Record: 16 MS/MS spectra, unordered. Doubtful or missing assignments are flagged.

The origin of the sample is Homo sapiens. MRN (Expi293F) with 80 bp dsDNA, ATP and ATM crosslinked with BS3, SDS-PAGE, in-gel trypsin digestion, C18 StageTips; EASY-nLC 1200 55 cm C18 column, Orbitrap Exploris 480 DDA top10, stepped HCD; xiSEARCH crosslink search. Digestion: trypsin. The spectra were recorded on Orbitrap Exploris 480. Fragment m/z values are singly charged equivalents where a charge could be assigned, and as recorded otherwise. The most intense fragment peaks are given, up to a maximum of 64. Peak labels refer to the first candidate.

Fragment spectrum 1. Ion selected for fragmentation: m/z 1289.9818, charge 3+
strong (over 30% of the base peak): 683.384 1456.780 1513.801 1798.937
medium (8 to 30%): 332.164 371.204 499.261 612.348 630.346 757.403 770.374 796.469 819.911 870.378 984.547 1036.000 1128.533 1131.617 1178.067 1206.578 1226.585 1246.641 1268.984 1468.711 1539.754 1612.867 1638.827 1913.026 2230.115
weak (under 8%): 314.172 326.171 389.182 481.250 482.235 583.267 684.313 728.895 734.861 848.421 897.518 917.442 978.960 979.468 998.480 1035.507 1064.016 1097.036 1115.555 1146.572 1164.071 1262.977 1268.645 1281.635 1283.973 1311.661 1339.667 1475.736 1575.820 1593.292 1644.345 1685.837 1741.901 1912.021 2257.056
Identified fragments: 371.20 -> y3 +HSK | 499.26 -> y4 +Q | 612.35 -> y5 +I | 683.38 -> y6 +A | 796.47 -> y7 +I | 897.52 -> y8 +T | 984.55 -> y9 +S | 1131.62 -> y10 +F | 1246.64 -> y11 +D | 1456.78 -> y13 +PI | 728.90 -> y13^2 | 1513.80 -> y14 +G | 757.40 -> y14^2 | 1612.87 -> y15 +V | 1741.90 -> y16 +E | 1798.94 -> y17 +G | 1912.02 -> y18 +L | 2230.12 -> y21 +GSC[Propionamide] | 1115.56 -> y21^2 | 332.16 -> b3 +M[Oxidation]AI | 583.27 -> b5 +NH | 684.31 -> b6 +T | 870.38 -> b8 +GE | 998.48 -> b9 +K | 1226.59 -> b11 +EV | 1339.67 -> b12 +L | 1468.71 -> b13 +E | 734.86 -> b13^2 | 1539.75 -> b14 +A | 770.37 -> b14^2 | 1638.83 -> b15 +V | 819.91 -> b15^2 | 848.42 -> b16^2 +G | 978.96 -> b18^2 +SC[Propionamide] | 1035.51 -> b19^2 +L | 1064.02 -> b20^2 +G | 1128.53 -> b21^2 +E | 1178.07 -> b22^2 +V | 1206.58 -> b23^2 +G | 1311.66 -> b25^2 +PI | 1593.29 -> b30^2 | 481.25 -> y4-H2O | 482.24 -> y4-NH3 | 1268.65 -> precursor-CH4SO^3 | 1283.97 -> precursor-H2O^3 | 314.17 -> internal-LEA | 326.17 -> internal-PID | 979.47 -> b18^2+i | 1036.00 -> b19^2+i | 1268.98 -> precursor-CH4SO^3+i | 1913.03 -> y18+i
Candidates, best first:
1. M[Oxidation]AINHTGEKEVLEAVGSC[Propionamide]LGEVGPIDFSTIAIQHSK (70%)
2. something else (30%)

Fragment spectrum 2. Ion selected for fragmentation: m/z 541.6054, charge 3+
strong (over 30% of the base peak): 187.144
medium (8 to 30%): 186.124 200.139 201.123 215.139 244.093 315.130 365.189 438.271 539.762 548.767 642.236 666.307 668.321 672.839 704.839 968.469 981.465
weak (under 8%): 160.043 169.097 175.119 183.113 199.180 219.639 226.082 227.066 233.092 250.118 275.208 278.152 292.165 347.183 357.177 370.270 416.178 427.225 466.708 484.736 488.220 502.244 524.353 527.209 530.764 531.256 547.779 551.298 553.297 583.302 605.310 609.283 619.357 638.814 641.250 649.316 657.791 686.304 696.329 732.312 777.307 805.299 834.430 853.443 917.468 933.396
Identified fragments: 278.15 -> y2 +MK | 365.19 -> y3 +S | 502.24 -> y4 +H | 649.32 -> y5 +F | 834.43 -> y6 +K[Carbamidomethyl] | 981.47 -> y7 +M[Oxidation] | 547.78 -> y8^2 +I | 583.30 -> y9^2 +A | 704.84 -> y11^2 +DQ | 215.14 -> b2 +TL | 917.47 -> y7-CH4SO | 551.30 -> y9-CH4SO^2 | 638.81 -> y10-NH3^2 | 672.84 -> y11-CH4SO^2 | 696.33 -> y11-NH3^2 | 187.14 -> a2 | 315.13 -> internal-DQA | 357.18 -> internal-LDQ
Candidates, best first:
1. TLDQAIM[Oxidation]K[Carbamidomethyl]FHSMK (75%)
2. something else (25%)

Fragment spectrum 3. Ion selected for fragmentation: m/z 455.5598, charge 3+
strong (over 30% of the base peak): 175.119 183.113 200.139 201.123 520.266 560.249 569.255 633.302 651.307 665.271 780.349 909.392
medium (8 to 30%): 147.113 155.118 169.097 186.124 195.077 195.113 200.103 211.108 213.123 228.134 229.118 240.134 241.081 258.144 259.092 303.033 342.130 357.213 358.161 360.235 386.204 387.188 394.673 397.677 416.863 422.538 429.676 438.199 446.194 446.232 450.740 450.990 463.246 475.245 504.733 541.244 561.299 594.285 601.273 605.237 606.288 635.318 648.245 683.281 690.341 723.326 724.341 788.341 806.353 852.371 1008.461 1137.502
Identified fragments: 175.12 -> y1 +R | 360.24 -> y2 +K[Carbamidomethyl] | 520.27 -> y3 +C[Carbamidomethyl] | 651.31 -> y4 +M | 780.35 -> y5 +E | 909.39 -> y6 +E | 1008.46 -> y7 +V | 504.73 -> y7^2 | 1137.50 -> y8 +E | 569.26 -> y8^2 | 633.30 -> y9^2 +K | 422.54 -> y9^3 | 357.21 -> b3 +VKE | 446.19 -> y6-H2O^2 | 560.25 -> y8-H2O^2 | 358.16 -> internal-EVE
Candidates, best first:
1. VKEVEEMC[Carbamidomethyl]K[Carbamidomethyl]R (75%)
2. something else (25%)

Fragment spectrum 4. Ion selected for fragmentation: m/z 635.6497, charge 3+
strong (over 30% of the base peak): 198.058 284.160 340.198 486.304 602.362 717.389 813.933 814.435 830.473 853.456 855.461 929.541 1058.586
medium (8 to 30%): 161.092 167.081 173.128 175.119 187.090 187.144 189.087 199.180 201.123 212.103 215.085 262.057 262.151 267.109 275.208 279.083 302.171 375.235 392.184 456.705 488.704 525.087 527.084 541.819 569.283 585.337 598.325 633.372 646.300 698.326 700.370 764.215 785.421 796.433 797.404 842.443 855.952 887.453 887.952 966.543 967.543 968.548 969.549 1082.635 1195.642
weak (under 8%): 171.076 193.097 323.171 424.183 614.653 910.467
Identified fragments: 175.12 -> y1 +R | 262.15 -> y2 +S | 375.24 -> y3 +I | 602.36 -> y5 +NL | 717.39 -> y6 +N[Deamidated] | 830.47 -> y7 +L | 929.54 -> y8 +V | 1058.59 -> y9 +E | 1195.64 -> y10 +H | 598.33 -> y10^2 | 700.37 -> y12^2 +GF | 785.42 -> y14^2 +GL | 813.93 -> y15^2 +G | 887.45 -> y16^2 +M[Oxidation] | 279.08 -> b2 +MM[Oxidation] | 424.18 -> b8^2 | 488.70 -> b9^2 +E | 585.34 -> y5-NH3 | 215.09 -> b2-CH4SO | 646.30 -> b7-CH4SO | 814.44 -> y15^2+i | 887.95 -> y16^2+i
Candidates, best first:
1. MM[Oxidation]GGLGFHEVLN[Deamidated]NLISR (95%)
Molecular formula: C82H133N23O25S2 | From protein: Serine-protein kinase ATM (ATM, Q13315)

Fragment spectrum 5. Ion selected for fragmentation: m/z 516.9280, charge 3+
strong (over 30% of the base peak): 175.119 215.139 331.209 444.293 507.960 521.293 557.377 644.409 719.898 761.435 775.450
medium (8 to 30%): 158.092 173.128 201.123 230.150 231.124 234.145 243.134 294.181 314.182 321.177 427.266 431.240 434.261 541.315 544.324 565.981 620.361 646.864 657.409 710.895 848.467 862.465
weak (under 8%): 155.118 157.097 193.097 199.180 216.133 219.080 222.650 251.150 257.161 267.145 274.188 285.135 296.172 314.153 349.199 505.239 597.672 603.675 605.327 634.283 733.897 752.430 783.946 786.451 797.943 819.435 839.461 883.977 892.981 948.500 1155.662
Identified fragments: 294.18 -> y2 +FK | 431.24 -> y3 +H | 544.32 -> y4 +I | 657.41 -> y5 +I | 786.45 -> y6 +E | 505.24 -> b4 | 634.28 -> b5 +E | 267.15 -> b2-H2O | 257.16 -> a2 | 314.18 -> a3
Candidates, best first:
1. QK[Formyl]GYEEEIIHFK (35%)
2. something else (65%)

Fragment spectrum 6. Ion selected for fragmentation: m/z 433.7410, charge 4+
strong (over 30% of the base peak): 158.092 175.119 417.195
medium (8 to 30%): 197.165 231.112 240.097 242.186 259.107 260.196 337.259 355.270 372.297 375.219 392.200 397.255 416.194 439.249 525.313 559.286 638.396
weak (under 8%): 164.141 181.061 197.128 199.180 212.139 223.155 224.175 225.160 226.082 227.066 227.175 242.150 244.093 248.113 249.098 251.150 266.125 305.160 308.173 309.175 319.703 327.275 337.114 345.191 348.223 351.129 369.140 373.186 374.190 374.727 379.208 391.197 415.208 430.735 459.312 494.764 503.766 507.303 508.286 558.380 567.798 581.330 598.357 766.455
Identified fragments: 260.20 -> y2 +LK | 397.26 -> y3 +H | 525.31 -> y4 +Q | 638.40 -> y5 +I | 319.70 -> y5^2 | 766.46 -> y6 +Q | 503.77 -> y8^2 +Q[Ammonia-loss]E | 567.80 -> y9^2 +Q | 242.19 -> b2 +KL | 355.27 -> b3 +I | 598.36 -> b5 +QD | 507.30 -> y4-H2O | 508.29 -> y4-NH3 | 375.22 -> y6-NH3^2 | 439.25 -> y7-H2O^2 | 494.76 -> y8-H2O^2 | 559.29 -> y9-NH3^2 | 224.18 -> b2-H2O | 225.16 -> b2-NH3 | 337.26 -> b3-H2O | 581.33 -> b5-NH3 | 327.28 -> a3 | 351.13 -> internal-QQ[Ammonia-loss]E-H2O | 369.14 -> internal-QQ[Ammonia-loss]E | 379.21 -> internal-IQH
Candidates, best first:
1. KLIQDQQ[Ammonia-loss]EQIQHLK (35%)
2. KLIQDQQEQ[Ammonia-loss]IQHLK (30%)
3. KLIQDQ[Ammonia-loss]QEQIQHLK (5%)
4. something else (30%)

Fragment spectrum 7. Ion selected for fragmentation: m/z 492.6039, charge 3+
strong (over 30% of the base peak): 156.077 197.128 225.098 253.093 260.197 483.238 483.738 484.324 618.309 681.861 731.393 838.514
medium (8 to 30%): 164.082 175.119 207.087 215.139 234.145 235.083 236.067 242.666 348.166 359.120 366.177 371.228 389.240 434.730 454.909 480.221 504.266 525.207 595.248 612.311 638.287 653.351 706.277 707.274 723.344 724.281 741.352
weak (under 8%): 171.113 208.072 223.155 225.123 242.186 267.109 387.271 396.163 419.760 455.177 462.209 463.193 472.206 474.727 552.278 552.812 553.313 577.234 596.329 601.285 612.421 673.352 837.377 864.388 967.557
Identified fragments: 175.12 -> y1 +R | 387.27 -> y3 +LV | 484.32 -> y4 +P | 242.67 -> y4^2 | 612.42 -> y5 +K | 838.51 -> y7 +PE | 419.76 -> y7^2 | 967.56 -> y8 +Q[Deamidated] | 552.81 -> y9^2 +H | 596.33 -> y10^2 +S | 653.35 -> y11^2 +N | 681.86 -> y12^2 +G | 454.91 -> y12^3 | 171.11 -> b2 +LG | 638.29 -> b6 | 864.39 -> b8 +PE | 673.35 -> y12-NH3^2 | 553.31 -> y9^2+i
Candidates, best first:
1. LGNSHQ[Deamidated]PEKPLVR (98%)
Molecular formula: C64H106N20O20 | From protein: Double-strand break repair protein MRE11 (MRE11, P49959)

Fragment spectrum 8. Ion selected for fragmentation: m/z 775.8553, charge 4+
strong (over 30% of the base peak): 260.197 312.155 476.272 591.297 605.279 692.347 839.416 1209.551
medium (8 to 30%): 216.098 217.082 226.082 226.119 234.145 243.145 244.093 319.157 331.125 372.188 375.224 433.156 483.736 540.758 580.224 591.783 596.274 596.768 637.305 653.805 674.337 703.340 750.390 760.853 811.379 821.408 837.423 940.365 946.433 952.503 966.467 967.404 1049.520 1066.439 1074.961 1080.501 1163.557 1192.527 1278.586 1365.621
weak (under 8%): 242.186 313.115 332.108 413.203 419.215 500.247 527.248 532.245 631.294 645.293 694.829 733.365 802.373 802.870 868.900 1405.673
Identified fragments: 260.20 -> y2 +LK | 375.22 -> y3 +D | 476.27 -> y4 +T | 591.30 -> y5 +D | 692.35 -> y6 +T | 839.42 -> y7 +F | 952.50 -> y8 +L | 1049.52 -> y9 +N[Ammonia-loss] | 1163.56 -> y10 +N | 1278.59 -> y11 +D | 1365.62 -> y12 +S | 946.43 -> y17^2 | 243.15 -> b2 +NK | 372.19 -> b3 +E | 500.25 -> b4 +Q | 637.31 -> b5 +H | 319.16 -> b5^2 | 750.39 -> b6 +L | 837.42 -> b7 +S | 419.22 -> b7^2 | 966.47 -> b8 +E | 483.74 -> b8^2 | 1080.50 -> b9 +N | 540.76 -> b9^2 | 1209.55 -> b10 +E | 605.28 -> b10^2 | 653.81 -> b11^2 +P | 1405.67 -> b12 +V | 703.34 -> b12^2 | 760.85 -> b13^2 +D | 811.38 -> b14^2 +T | 1074.96 -> b19^2 | 242.19 -> y2-H2O | 674.34 -> y6-H2O | 821.41 -> y7-H2O | 226.12 -> b2-NH3 | 733.37 -> b6-NH3 | 532.25 -> b9-NH3^2 | 1192.53 -> b10-NH3 | 596.27 -> b10-H2O^2 | 596.77 -> b10-NH3^2 | 645.29 -> b11-NH3^2 | 694.83 -> b12-NH3^2 | 802.37 -> b14-H2O^2 | 802.87 -> b14-NH3^2 | 1066.44 -> b19-NH3^2 | 216.10 -> internal-TN | 217.08 -> internal-SE | 226.08 -> internal-EN-H2O | 244.09 -> internal-EN | 312.16 -> internal-PVD | 313.12 -> internal-SEN-H2O | 331.13 -> internal-SEN | 332.11 -> internal-DTD | 413.20 -> internal-PVDT | 433.16 -> internal-TDTD | 527.25 -> internal-PVDTN
Candidates, best first:
1. NKEQHLSENEPVDTNSDNN[Ammonia-loss]LFTDTDLK (55%)
2. NKEQHLSENEPVDTNSDN[Ammonia-loss]NLFTDTDLK (20%)
3. something else (25%)

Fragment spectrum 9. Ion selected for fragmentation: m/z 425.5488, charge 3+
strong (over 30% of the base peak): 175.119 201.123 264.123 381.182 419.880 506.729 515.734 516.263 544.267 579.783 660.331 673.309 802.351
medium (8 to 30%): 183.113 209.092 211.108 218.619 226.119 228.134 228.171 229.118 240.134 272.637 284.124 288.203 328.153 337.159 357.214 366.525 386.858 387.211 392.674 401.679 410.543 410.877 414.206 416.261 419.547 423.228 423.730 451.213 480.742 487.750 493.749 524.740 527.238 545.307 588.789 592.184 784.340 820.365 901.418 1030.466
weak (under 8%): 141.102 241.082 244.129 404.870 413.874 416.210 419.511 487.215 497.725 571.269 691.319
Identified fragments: 175.12 -> y1 +R | 288.20 -> y2 +I | 416.26 -> y3 +Q | 545.31 -> y4 +E | 660.33 -> y5 +D | 423.23 -> y6^2 +K[Carbamidomethyl] | 480.74 -> y7^2 +D | 516.26 -> y8^2 +A | 244.13 -> b2 +DK | 226.12 -> b2-H2O | 419.55 -> precursor-H2O^3 | 487.22 -> internal-ADK[Carbamidomethyl]D | 423.73 -> y6^2+i
Candidates, best first:
1. DKADK[Carbamidomethyl]DEQIR (65%)
2. DKAD[Carbamidomethyl]KDEQIR (5%)
3. something else (30%)

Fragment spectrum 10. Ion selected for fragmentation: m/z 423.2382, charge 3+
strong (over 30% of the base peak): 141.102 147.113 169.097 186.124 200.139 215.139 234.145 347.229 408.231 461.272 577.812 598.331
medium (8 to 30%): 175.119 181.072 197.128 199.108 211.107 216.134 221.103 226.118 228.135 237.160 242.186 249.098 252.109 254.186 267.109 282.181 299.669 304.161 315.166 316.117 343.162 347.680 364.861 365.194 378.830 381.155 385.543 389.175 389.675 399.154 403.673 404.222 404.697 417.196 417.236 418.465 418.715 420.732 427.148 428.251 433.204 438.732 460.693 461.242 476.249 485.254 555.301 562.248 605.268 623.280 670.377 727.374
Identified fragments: 147.11 -> y1 +K | 234.15 -> y2 +S | 347.23 -> y3 +L | 461.27 -> y4 +N | 598.33 -> y5 +H | 299.67 -> y5^2 | 727.37 -> y6 +E | 420.73 -> y7^2 +I | 485.25 -> y8^2 +E | 577.81 -> y9^2 +K[Carbamidomethyl] | 385.54 -> y9^3 | 428.25 -> b3 +LK[Carbamidomethyl]E | 670.38 -> b5 +IE | 404.22 -> b6^2 +H | 461.24 -> b7^2 +N | 216.13 -> y2-H2O | 476.25 -> y8-H2O^2 | 282.18 -> b2-NH3 | 141.10 -> b2-H2O^2 | 417.24 -> precursor-H2O^3 | 200.14 -> internal-NL-CO | 228.14 -> internal-NL | 249.10 -> internal-EH-H2O | 252.11 -> internal-HN | 267.11 -> internal-EH | 315.17 -> internal-K[Carbamidomethyl]E | 365.19 -> internal-HNL | 381.16 -> internal-EHN
Candidates, best first:
1. LK[Carbamidomethyl]EIEHNLSK (70%)
2. something else (30%)

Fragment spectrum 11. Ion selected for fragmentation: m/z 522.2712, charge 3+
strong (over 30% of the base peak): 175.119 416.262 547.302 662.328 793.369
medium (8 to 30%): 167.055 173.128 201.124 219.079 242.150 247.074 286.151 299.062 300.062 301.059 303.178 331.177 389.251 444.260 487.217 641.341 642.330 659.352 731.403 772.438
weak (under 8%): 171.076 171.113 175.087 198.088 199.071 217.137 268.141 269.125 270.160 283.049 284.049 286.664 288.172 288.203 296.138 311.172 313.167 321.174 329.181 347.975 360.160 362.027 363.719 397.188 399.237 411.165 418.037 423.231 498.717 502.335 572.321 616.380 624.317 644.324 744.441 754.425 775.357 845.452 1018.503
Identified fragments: 175.12 -> y1 +R | 303.18 -> y2 +Q | 416.26 -> y3 +L | 547.30 -> y4 +M | 662.33 -> y5 +D | 793.37 -> y6 +M | 397.19 -> y6^2 | 331.18 -> b2 +KW[Oxidation] | 444.26 -> b3 +I | 572.32 -> b4 +Q | 286.66 -> b4^2 | 659.35 -> b5 +S | 772.44 -> b6 +I | 1018.50 -> b8 +MD | 286.15 -> y2-NH3 | 399.24 -> y3-NH3 | 644.32 -> y5-H2O | 775.36 -> y6-H2O | 313.17 -> b2-H2O | 641.34 -> b5-H2O | 642.33 -> b5-NH3 | 321.17 -> b5-H2O^2 | 754.43 -> b6-H2O | 744.44 -> a6 | 173.13 -> internal-SI-CO | 201.12 -> internal-SI | 219.08 -> internal-MD-CO | 242.15 -> internal-IQ | 247.07 -> internal-MD | 311.17 -> internal-IQS-H2O | 329.18 -> internal-IQS | 360.16 -> internal-IMD
Candidates, best first:
1. KW[Oxidation]IQSIMDMLQR (75%)
2. something else (25%)

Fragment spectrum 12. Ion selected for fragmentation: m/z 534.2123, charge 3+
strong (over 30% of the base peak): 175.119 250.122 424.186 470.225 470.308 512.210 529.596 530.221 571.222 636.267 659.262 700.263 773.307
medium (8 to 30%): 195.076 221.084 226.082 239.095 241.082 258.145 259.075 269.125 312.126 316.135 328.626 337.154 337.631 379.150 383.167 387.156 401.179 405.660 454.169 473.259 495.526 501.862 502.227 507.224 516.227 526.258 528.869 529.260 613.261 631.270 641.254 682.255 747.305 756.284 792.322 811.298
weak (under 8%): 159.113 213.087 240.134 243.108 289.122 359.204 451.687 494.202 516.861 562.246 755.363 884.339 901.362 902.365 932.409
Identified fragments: 250.12 -> y2 +CK | 337.15 -> y3 +S | 424.19 -> y4 +S | 571.22 -> y5 +M[Oxidation] | 700.26 -> y6 +E | 401.18 -> b3 +ERD | 530.22 -> b4 +E | 659.26 -> b5 +E | 773.31 -> b6 +N | 387.16 -> b6^2 | 901.36 -> b7 +Q | 507.22 -> y5-CH4SO | 636.27 -> y6-CH4SO | 682.26 -> y6-H2O | 811.30 -> y7-NH3 | 405.66 -> y7-H2O^2 | 269.13 -> b2-NH3 | 383.17 -> b3-H2O | 512.21 -> b4-H2O | 641.25 -> b5-H2O | 756.28 -> b6-NH3 | 884.34 -> b7-NH3 | 502.23 -> a4 | 631.27 -> a5 | 243.11 -> internal-NQ | 902.37 -> b7+i
Candidates, best first:
1. ERDEENQEM[Oxidation]SSCK (99%)
Molecular formula: C59H97N19O29S2 | From protein: Nibrin (NBN, O60934)

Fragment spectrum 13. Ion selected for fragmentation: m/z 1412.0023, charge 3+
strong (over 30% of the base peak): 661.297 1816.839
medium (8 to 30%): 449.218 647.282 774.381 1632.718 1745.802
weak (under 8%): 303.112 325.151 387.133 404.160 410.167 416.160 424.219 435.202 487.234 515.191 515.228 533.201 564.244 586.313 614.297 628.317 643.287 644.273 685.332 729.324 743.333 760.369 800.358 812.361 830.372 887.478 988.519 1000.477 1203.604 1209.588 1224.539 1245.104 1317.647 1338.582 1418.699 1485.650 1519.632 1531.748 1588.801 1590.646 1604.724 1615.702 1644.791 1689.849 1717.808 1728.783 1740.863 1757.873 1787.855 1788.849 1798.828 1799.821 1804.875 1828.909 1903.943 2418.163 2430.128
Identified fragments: 449.22 -> y3 +C[Propionamide]QK | 564.24 -> y4 +D | 661.30 -> y5 +P | 774.38 -> y6 +I | 988.52 -> y8 +TL | 1203.60 -> y10 +SQ | 1317.65 -> y11 +N | 1418.70 -> y12 +T | 1588.80 -> y14 +GI | 1689.85 -> y15 +T | 1804.88 -> y16 +D | 1903.94 -> y17 +V | 2418.16 -> y22 | 1209.59 -> y22^2 | 1245.10 -> y23^2 +A | 586.31 -> b5 | 1224.54 -> b10 | 1338.58 -> b11 +N | 1485.65 -> b12 +F | 743.33 -> b12^2 | 1632.72 -> b13 +F | 1745.80 -> b14 +L | 1816.84 -> b15 +A | 2430.13 -> b21 | 643.29 -> y5-H2O | 644.27 -> y5-NH3 | 1787.86 -> y16-NH3 | 812.36 -> b7-NH3 | 1615.70 -> b13-NH3 | 1728.78 -> b14-NH3 | 1798.83 -> b15-H2O | 1799.82 -> b15-NH3 | 1604.72 -> a13 | 1717.81 -> a14 | 1788.85 -> a15 | 303.11 -> internal-C[Propionamide]Q | 387.13 -> internal-PDC[Propionamide] | 416.16 -> internal-PGTC[Carbamidomethyl] | 515.19 -> internal-PDC[Propionamide]Q | 515.23 -> internal-PGTC[Carbamidomethyl]V | 614.30 -> internal-PGTC[Carbamidomethyl]VV
Candidates, best first:
1. LITEENEEEHNFFLAPGTC[Carbamidomethyl]VVDTGITNSQTLIPDC[Propionamide]QK (75%)
2. something else (25%)

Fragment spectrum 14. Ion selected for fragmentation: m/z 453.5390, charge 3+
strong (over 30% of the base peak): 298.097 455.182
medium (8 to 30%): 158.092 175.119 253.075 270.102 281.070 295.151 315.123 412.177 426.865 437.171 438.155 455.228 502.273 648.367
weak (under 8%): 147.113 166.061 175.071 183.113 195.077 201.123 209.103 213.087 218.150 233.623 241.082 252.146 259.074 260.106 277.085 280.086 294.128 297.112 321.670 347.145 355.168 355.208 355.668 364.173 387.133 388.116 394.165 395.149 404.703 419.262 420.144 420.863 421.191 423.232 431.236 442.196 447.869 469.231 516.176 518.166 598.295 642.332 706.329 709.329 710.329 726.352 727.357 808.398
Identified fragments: 147.11 -> y1 +K | 218.15 -> y2 +A | 355.21 -> y3 +H | 598.30 -> y5 +N[Deamidated]Q | 726.35 -> y6 +Q | 201.12 -> y2-NH3 | 233.62 -> y4-NH3^2 | 709.33 -> y6-NH3 | 355.17 -> y6-NH3^2 | 808.40 -> y7-NH3 | 404.70 -> y7-NH3^2 | 241.08 -> b2-NH3 | 387.13 -> b3-H2O | 388.12 -> b3-NH3 | 516.18 -> b4-H2O
Candidates, best first:
1. QEM[Oxidation]EVQN[Deamidated]QHAK (65%)
2. QEM[Oxidation]EVQNQ[Deamidated]HAK (35%)
From protein: Nibrin (NBN, O60934)

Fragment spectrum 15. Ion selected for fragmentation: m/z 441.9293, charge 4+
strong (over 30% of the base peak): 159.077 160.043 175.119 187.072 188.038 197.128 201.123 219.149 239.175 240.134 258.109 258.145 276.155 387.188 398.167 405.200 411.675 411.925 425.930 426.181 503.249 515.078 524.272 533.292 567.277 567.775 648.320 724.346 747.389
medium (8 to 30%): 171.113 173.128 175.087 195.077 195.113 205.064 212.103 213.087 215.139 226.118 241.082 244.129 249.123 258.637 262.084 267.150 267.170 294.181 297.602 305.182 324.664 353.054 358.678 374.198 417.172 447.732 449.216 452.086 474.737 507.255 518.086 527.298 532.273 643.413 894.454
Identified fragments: 276.16 -> y2 +EK | 405.20 -> y3 +E | 533.29 -> y4 +K | 267.15 -> y4^2 | 648.32 -> y5 +D | 324.66 -> y5^2 | 747.39 -> y6 +V | 374.20 -> y6^2 | 894.45 -> y7 +F | 447.73 -> y7^2 | 205.06 -> b2 +GM[Oxidation] | 262.08 -> b3 +G | 515.08 -> b5 +E[Cation:Fe]A | 258.15 -> y2-H2O | 387.19 -> y3-H2O | 258.64 -> y4-NH3^2 | 503.25 -> y8-H2O^2 | 567.28 -> y9-H2O^2 | 567.78 -> y9-NH3^2 | 425.93 -> precursor-CH4SO^4 | 426.18 -> precursor-CH4SO^4+i
Candidates, best first:
1. GM[Oxidation]GEAVQEFVDKEEK with an iron(III) ion in place of three protons (+52.911 Da) (unlocalised) (90%)
From protein: Double-strand break repair protein MRE11 (MRE11, P49959)

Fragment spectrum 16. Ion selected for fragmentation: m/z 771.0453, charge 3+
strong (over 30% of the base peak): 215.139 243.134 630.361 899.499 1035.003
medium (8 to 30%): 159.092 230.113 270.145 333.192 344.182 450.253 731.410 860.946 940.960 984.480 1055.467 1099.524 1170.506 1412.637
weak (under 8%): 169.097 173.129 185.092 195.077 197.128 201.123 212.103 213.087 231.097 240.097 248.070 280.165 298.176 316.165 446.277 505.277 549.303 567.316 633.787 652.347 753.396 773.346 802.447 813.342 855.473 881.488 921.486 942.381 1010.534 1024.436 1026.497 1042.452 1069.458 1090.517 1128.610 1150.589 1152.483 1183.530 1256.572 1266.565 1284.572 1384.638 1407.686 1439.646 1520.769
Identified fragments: 333.19 -> y2 +WK | 446.28 -> y3 +L | 630.36 -> y5 +PS | 731.41 -> y6 +T | 802.45 -> y7 +A | 899.50 -> y8 +P | 450.25 -> y8^2 | 1128.61 -> y10 +TQ | 1407.69 -> y12 +E[Cation:Na]Q | 1520.77 -> y13 +L | 860.95 -> y15^2 +SL | 940.96 -> y16^2 +C[Carbamidomethyl] | 984.48 -> y17^2 +S | 1035.00 -> y18^2 +T | 1099.52 -> y19^2 +E | 243.13 -> b2 +IE | 344.18 -> b3 +T | 1055.47 -> b9 | 1183.53 -> b10 +Q | 1284.57 -> b11 +T | 1412.64 -> b12 +Q | 316.17 -> y2-NH3 | 881.49 -> y8-H2O | 1010.53 -> y9-NH3 | 505.28 -> y9-H2O^2 | 1026.50 -> y18-NH3^2 | 1090.52 -> y19-H2O^2 | 773.35 -> b7-H2O | 1266.57 -> b11-H2O | 215.14 -> a2 | 1384.64 -> a12 | 169.10 -> internal-PA | 173.13 -> internal-SL-CO | 185.09 -> internal-PS | 201.12 -> internal-SL | 212.10 -> internal-QT-H2O | 213.09 -> internal-ET-H2O | 230.11 -> internal-QT | 231.10 -> internal-ET | 248.07 -> internal-SC[Carbamidomethyl] | 270.15 -> internal-PAT | 280.17 -> internal-PSL-H2O | 298.18 -> internal-PSL | 567.32 -> internal-PATPSL | 159.09 -> imm W
Candidates, best first:
1. IETSC[Carbamidomethyl]SLLEQTQPATPSLWK + a sodium ion in place of a proton (+21.982 Da) (site open) (90%)
From protein: Nibrin (NBN, O60934)